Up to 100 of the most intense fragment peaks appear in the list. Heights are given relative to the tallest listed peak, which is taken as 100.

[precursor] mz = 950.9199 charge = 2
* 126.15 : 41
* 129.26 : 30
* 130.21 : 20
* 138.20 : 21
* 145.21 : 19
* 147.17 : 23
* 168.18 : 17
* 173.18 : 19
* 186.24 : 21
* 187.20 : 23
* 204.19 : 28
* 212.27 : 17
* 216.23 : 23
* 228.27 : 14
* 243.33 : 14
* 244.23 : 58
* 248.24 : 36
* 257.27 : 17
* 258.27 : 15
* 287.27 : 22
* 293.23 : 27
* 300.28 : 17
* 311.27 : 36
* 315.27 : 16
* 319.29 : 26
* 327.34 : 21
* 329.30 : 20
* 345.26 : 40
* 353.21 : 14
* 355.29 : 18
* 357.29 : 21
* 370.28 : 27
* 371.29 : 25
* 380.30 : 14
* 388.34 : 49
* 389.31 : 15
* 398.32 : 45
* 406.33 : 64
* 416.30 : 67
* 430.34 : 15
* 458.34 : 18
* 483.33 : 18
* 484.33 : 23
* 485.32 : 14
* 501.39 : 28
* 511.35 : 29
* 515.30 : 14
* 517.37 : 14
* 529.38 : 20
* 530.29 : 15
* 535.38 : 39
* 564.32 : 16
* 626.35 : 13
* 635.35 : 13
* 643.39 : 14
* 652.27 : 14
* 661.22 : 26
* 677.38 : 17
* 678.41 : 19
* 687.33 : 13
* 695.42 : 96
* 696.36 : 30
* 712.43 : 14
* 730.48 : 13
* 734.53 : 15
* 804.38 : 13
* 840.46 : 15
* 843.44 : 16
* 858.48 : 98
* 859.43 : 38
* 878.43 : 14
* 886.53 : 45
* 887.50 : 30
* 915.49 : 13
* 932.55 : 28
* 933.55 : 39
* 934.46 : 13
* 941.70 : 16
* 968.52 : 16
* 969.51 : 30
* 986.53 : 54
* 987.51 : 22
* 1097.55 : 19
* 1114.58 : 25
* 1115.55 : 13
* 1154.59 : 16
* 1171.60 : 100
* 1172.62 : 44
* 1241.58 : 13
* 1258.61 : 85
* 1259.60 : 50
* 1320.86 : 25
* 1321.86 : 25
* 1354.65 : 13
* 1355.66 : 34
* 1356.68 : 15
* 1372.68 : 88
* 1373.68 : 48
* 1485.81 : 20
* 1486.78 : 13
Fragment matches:
mz,ion
129.26,y1-H2O
145.21,a2
147.17,y1
173.18,b2
212.27,b3-H2O
248.24,y2
287.27,b4
319.29,y3
388.34,y4-H2O or a5
398.32,b5-H2O
406.33,y4
416.30,b5
501.39,a6
511.35,b6-H2O
517.37,y5-H2O
529.38,b6
535.38,y5
626.35,b7-NH3
643.39,b7
677.38,y6-H2O
678.41,y6-NH3
695.42,y6
696.36,y6 isotope
712.43,b8-H2O
730.48,b8
840.46,y7-H2O
858.48,y7
859.43,y7 isotope
915.49,b10
968.52,y8-H2O
969.51,y8-NH3
986.53,y8
987.51,y8 isotope
1097.55,y9-NH3
1114.58,y9
1115.55,y9 isotope
1154.59,y10-NH3
1171.60,y10
1172.62,y10 isotope
1241.58,y11-NH3
1258.61,y11
1259.60,y11 isotope
1354.65,y12-H2O
1355.66,y12-NH3
1356.68,y12-NH3 isotope
1372.68,y12
1373.68,y12 isotope
1485.81,y13
1486.78,y13 isotope
Match: ATGGEINSGQQYC[Carbamidomethyl]ESATK
Match confidence: 0.99
Elemental formula: C76H121N23O32S
Theoretical neutral mass: 1899.8269 Da
Precursor mass error: -0.9 ppm
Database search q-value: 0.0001
Precursor neutral mass: 1899.825 Da
Stretches of unproven order: A1-T2

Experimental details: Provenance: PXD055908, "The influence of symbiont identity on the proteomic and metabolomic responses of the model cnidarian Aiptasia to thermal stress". Organism(s): Exaiptasia diaphana. The sample: material: host tissue fraction (symbionts removed). Digestion of the proteins employed trypsin. Tandem mass spectra were obtained on Orbitrap Fusion Lumos by means of HCD fragmentation. Fragment masses are of low resolution, good to about 0.5 m/z.